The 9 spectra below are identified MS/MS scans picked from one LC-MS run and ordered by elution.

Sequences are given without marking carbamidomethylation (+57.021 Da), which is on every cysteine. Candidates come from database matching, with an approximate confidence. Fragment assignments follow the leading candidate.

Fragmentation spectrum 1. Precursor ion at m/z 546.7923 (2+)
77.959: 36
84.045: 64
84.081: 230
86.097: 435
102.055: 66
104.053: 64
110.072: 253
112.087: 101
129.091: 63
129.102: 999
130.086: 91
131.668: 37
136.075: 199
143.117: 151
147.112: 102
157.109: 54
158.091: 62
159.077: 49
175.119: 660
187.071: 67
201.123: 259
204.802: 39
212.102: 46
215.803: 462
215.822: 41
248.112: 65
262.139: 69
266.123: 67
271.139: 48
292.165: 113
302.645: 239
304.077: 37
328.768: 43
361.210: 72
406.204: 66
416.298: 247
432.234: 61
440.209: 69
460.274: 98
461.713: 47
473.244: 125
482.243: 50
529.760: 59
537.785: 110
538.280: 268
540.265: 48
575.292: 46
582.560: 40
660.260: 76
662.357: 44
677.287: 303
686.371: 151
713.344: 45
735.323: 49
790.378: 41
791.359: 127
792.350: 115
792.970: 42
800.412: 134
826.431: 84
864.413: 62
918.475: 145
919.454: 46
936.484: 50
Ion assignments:
84.045 → immonium E-H2O
84.081 → immonium K-NH3
102.055 → immonium E
129.102 → y1-H2O
130.086 → y1-NH3
136.075 → immonium Y
147.112 → y1
262.139 → y2
292.165 → b2
361.210 → y3
406.204 → b3
460.274 → y4
686.371 → y6
800.412 → y7
Hits: {"YKNPEVVDK at M+1": "85%", "something else": "15%"}
Cleavages seen: 6 of 8
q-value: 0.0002
Protein: serine--tRNA ligase (EmuJ_001197300, A0A068XUU2)
Precursor neutral mass: 1091.570 Da (M+1 peak)

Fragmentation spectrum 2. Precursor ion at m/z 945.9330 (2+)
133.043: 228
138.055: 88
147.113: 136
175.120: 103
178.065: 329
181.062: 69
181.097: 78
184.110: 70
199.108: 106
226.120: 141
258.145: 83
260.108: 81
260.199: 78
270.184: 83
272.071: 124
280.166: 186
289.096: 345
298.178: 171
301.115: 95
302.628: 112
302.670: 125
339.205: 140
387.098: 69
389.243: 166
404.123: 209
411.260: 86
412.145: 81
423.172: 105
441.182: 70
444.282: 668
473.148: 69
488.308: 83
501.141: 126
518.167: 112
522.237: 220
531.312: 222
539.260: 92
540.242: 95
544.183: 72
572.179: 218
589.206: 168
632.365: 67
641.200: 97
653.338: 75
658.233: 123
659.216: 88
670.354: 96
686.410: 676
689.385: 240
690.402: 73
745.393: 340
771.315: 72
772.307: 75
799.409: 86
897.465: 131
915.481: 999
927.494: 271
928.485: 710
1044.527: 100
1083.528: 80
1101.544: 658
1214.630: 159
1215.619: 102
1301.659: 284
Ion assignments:
133.043 → a1
147.113 → y1
258.145 → internal SIG
260.199 → y2
272.071 → b2-NH3
280.166 → internal PSL-H2O
289.096 → b2
298.178 → internal PSL
301.115 → internal DNA
387.098 → b3-NH3
404.123 → b3
444.282 → y4
501.141 → b4-NH3
518.167 → b4
531.312 → y5
572.179 → b5-NH3
589.206 → b5
632.365 → y6
658.233 → b6-H2O
659.216 → b6-NH3
689.385 → y7
771.315 → b7-H2O
897.465 → y9-H2O
915.481 → y9
1044.527 → y10
1083.528 → y11-H2O
1101.544 → y11
1214.630 → y12
1301.659 → y13
Hits: {"CQDNASIGEPEGTSPSLK at M+1": "99%"}
Cleavages seen: 14 of 17
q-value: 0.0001
Protein: Protein FAM91A1 (EmuJ_000747500, A0A068Y5Z3)
Precursor neutral mass: 1889.851 Da (M+1 peak)

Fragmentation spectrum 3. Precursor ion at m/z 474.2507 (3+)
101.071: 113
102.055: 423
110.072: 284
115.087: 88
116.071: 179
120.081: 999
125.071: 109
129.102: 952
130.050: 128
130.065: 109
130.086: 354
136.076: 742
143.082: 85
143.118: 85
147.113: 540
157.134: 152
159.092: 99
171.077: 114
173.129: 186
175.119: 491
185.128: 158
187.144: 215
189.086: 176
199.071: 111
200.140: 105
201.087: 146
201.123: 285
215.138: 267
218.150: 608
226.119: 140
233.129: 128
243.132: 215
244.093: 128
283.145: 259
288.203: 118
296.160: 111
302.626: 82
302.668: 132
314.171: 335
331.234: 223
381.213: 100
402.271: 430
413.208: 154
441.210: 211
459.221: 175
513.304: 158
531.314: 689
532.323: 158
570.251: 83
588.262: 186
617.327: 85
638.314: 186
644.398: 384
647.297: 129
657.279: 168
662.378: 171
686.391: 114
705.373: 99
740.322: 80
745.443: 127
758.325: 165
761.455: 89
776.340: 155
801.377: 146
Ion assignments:
102.055 → immonium E
129.102 → y1-H2O
130.086 → y1-NH3
147.113 → y1
200.140 → y2-H2O
201.123 → y2-NH3
218.150 → y2
226.119 → b2-NH3
296.160 → internal LEA-H2O
314.171 → internal LEA
331.234 → y3
402.271 → y4
441.210 → b4-H2O
459.221 → b4
513.304 → y5-H2O
531.314 → y5
570.251 → b5-H2O
588.262 → b5
644.398 → y6
657.279 → b6-H2O
745.443 → y7
758.325 → b7-H2O
776.340 → b7
Hits: {"KNESESTLEALAK at M+1": "99%"}
Cleavages seen: 9 of 12
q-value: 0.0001
Protein: GMP synthase (glutamine-hydrolyzing) (EmuJ_001198000, A0A068XUU5)
Precursor neutral mass: 1419.730 Da (M+1 peak)

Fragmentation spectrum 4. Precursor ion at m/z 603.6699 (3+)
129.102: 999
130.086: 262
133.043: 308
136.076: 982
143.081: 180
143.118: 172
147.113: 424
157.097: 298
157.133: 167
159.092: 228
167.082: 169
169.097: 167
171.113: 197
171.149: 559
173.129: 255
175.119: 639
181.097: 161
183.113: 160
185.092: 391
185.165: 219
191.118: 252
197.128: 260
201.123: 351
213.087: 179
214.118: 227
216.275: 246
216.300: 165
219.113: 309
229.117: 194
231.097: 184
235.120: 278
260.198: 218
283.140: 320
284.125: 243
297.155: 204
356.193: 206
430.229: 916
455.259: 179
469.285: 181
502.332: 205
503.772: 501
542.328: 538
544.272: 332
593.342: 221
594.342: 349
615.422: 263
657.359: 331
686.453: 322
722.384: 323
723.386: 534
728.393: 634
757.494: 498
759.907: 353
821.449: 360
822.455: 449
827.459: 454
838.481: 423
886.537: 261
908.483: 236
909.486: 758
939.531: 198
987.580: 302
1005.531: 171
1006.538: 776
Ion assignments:
129.102 → y1-H2O
130.086 → y1-NH3
143.081 → b2
147.113 → y1
356.193 → b4
430.229 → y4
455.259 → b5
544.272 → y5
657.359 → y6
722.384 → b8-NH3
723.386 → b8-NH3 isotope
728.393 → y7
827.459 → y8
Hits: {"AAVNVINGEIVAINPGEK at M+1": "98%"}
Cleavages seen: 9 of 17
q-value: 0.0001
Protein: Eukaryotic translation initiation (EmuJ_000129400, A0A087VYW1)
Precursor neutral mass: 1807.988 Da (M+1 peak)

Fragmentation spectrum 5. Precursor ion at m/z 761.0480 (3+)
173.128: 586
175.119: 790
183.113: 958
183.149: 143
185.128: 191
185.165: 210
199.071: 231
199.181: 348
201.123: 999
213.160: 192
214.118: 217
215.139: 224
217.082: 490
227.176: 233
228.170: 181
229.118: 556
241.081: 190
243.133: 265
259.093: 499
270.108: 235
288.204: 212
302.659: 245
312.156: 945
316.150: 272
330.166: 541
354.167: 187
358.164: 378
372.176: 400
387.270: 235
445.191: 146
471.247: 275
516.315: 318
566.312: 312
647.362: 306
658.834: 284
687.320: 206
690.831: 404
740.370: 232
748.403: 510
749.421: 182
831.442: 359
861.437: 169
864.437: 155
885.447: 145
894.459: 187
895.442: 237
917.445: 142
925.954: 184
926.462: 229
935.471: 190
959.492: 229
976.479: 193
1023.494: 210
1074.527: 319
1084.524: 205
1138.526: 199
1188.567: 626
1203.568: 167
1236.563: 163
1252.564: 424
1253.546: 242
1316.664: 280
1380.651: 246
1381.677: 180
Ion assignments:
173.128 → a2
175.119 → y1
183.113 → b2-H2O
185.165 → internal LV-CO
199.071 → internal SE-H2O
201.123 → b2
213.160 → internal LV
215.139 → internal EL-CO
217.082 → internal SE
228.170 → internal VK
229.118 → internal EV
241.081 → internal EE-H2O
243.133 → internal EL
259.093 → internal EE
288.204 → y2
312.156 → b3-H2O
316.150 → internal SEV
330.166 → b3
354.167 → internal EEL-H2O
372.176 → internal EEL
387.270 → y3
445.191 → internal SEVE
471.247 → internal VEEL
516.315 → y4
647.362 → y5
658.834 → y11-CH4SO++
687.320 → b6
690.831 → y11++
740.370 → y12++
748.403 → y6
831.442 → y7-CH4SO
861.437 → y14++
895.442 → y7
917.445 → y15-NH3++
925.954 → y15++
926.462 → y15++ isotope
959.492 → y8-CH4SO
1023.494 → y8
1074.527 → y18-H2O++
1138.526 → y9
1188.567 → y10-CH4SO
1252.564 → y10
1316.664 → y11-CH4SO
1380.651 → y11
Hits: {"LSEVEELVKNDQM(+15.99)TMEVIR at M+2": "99%"}
Cleavages seen: 17 of 18
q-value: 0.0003
Protein: UTP--glucose-1-phosphate uridylyltransferase (EmuJ_000843500, A0A068Y7S5)
Precursor neutral mass: 2280.122 Da (M+2 peak)

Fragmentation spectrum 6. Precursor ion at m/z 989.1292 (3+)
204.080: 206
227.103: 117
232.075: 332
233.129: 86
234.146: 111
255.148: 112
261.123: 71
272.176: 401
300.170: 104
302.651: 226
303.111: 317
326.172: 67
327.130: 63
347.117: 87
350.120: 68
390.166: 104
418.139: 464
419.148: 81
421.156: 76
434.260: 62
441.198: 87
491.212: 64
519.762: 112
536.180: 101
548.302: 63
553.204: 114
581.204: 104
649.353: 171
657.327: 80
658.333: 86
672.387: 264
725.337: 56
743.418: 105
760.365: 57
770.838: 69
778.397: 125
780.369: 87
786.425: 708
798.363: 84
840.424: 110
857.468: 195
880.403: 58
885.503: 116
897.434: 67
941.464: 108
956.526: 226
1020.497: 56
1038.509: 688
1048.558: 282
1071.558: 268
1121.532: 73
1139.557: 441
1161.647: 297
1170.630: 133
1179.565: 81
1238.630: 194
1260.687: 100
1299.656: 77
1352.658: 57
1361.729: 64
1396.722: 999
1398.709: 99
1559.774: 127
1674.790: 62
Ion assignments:
234.146 → y2
272.176 → a2
300.170 → b2
390.166 → internal PYE
434.260 → y4
491.212 → internal TPYE
519.762 → y9++
548.302 → y5
649.353 → y6
770.838 → b15++
778.397 → y7
840.424 → b7
880.403 → b8-NH3
897.434 → b8
941.464 → y8
1020.497 → y9-H2O
1038.509 → y9
1121.532 → y10-H2O
1139.557 → y10
1179.565 → b12
1238.630 → y11
Hits: {"WIANAHFGPGGASNCWVTPYETNSLSK at M+1": "98%"}
Cleavages seen: 14 of 26
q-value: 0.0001
Protein: Peptidase s8 s53 subtilisin kexin sedolisin (EmuJ_000166800, A0A087W013)
Precursor neutral mass: 2964.366 Da (M+1 peak)

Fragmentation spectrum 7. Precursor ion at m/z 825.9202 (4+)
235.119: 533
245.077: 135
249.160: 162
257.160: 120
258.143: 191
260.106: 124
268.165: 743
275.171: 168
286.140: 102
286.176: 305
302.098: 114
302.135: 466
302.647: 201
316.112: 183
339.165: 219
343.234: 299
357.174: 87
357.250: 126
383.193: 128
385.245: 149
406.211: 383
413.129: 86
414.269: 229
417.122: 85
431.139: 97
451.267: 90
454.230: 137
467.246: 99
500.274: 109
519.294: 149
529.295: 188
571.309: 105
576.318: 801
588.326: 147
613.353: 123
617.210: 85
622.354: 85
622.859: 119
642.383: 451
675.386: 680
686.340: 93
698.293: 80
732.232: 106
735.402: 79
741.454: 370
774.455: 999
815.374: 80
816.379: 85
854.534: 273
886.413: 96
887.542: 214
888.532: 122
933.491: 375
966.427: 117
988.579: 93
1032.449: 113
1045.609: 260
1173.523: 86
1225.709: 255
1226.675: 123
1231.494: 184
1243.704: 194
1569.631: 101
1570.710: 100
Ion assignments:
302.135 → b3
343.234 → y3
414.269 → y4
529.295 → y5
642.383 → y6
686.340 → b7
741.454 → y7
854.534 → y8
886.413 → b24+++
1173.523 → b21++
Hits: {"SVDLPSSIDHEKFQCSLTEDGVLVLDAPVK at M+2": "90%"}
Cleavages seen: 9 of 29
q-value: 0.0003
Protein: Major egg antigen p40 (EmuJ_000236400, A0A087W1D6)
Precursor neutral mass: 3299.652 Da (M+2 peak)

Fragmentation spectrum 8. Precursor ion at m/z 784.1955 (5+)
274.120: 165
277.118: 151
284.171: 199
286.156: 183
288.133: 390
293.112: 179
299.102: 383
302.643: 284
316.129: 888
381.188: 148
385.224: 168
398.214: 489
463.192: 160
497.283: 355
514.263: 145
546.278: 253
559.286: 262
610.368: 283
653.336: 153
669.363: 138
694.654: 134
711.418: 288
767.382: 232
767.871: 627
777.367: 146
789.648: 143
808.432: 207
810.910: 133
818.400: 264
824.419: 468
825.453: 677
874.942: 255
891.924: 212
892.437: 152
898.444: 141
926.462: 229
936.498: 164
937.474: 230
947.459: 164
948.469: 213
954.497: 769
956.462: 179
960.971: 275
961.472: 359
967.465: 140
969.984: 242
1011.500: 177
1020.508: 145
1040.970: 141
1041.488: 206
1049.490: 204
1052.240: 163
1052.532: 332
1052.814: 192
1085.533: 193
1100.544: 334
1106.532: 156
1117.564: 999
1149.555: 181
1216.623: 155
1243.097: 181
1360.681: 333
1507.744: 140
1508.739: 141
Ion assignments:
277.118 → internal EF
284.171 → y2
286.156 → internal VW
288.133 → internal WE-CO
293.112 → internal YE
316.129 → internal WE
381.188 → y3-NH3
385.224 → b3
398.214 → y3
497.283 → y4
514.263 → b4
559.286 → y9++
610.368 → y5
669.363 → internal PNSTLR
711.418 → y6
808.432 → y7-NH3
810.910 → y14++
825.453 → y7
936.498 → y8-H2O
937.474 → y8-NH3
954.497 → y8
956.462 → b8-NH3
967.465 → y18-NH3++
1100.544 → y9-NH3
1117.564 → y9
1216.623 → y10
1360.681 → y12
1507.744 → y13
1508.739 → y13 isotope
Hits: {"VVWEFTPNSTLRPGMHITGGDIFGSVYENTLVNHK at M+1": "85%", "something else": "15%"}
Cleavages seen: 14 of 34
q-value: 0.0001
Protein: H(+)-transporting two-sector ATPase (EmuJ_000183100, A0A087W0E8)
Precursor neutral mass: 3915.941 Da (M+1 peak)

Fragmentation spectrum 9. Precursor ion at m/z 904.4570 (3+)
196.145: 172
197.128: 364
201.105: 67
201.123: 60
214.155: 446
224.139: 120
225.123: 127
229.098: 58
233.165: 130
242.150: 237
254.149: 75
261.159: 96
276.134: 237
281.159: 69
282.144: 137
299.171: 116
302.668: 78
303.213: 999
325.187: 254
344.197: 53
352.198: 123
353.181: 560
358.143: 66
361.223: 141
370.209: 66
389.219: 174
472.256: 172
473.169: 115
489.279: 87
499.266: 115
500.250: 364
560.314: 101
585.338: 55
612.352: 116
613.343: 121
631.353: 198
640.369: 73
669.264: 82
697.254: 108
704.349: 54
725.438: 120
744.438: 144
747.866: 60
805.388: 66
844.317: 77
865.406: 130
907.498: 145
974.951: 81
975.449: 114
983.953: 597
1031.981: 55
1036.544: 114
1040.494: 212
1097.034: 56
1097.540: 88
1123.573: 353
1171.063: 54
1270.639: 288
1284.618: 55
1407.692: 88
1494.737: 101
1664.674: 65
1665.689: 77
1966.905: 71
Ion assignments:
214.155 → a2
224.139 → b2-H2O
225.123 → b2-NH3
233.165 → internal FI-CO
242.150 → b2
261.159 → internal FI
276.134 → internal GAF
281.159 → b3-H2O
282.144 → b3-NH3
299.171 → b3
303.213 → y2
352.198 → b4-H2O
353.181 → b4-NH3
358.143 → internal PME
370.209 → b4
389.219 → internal LGAF
472.256 → y4-NH3
473.169 → internal PMED
489.279 → y4
499.266 → b5-H2O
500.250 → b5-NH3
560.314 → y5
612.352 → b6-H2O
631.353 → y6
704.349 → y12++
725.438 → b7-H2O
744.438 → y7
747.866 → y13++
805.388 → y14++
907.498 → y8
974.951 → b17-NH3++
975.449 → y17-NH3++
983.953 → y17++
1031.981 → y18-NH3++
1036.544 → y9
1040.494 → y18++
1097.034 → y19++
1097.540 → y19++ isotope
1123.573 → y10
1270.639 → y11
1284.618 → b12-H2O
1407.692 → y12
1494.737 → y13
1966.905 → y17
Hits: {"QLGAFILPMEDSHFSEYLAAADKR at M+2": "90%"}
Cleavages seen: 18 of 23
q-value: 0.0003
Protein: Xaa pro aminopeptidase (EmuJ_000864100, A0A068YFP8)
Precursor neutral mass: 2710.349 Da (M+2 peak)

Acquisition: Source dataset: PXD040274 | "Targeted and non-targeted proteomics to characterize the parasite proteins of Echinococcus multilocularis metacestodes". Material from Echinococcus multilocularis was analysed. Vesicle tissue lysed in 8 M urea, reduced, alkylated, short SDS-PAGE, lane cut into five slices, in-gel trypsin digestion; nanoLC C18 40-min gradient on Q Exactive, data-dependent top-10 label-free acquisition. Proteolytic enzyme: trypsin. The experiment used HCD for fragmentation.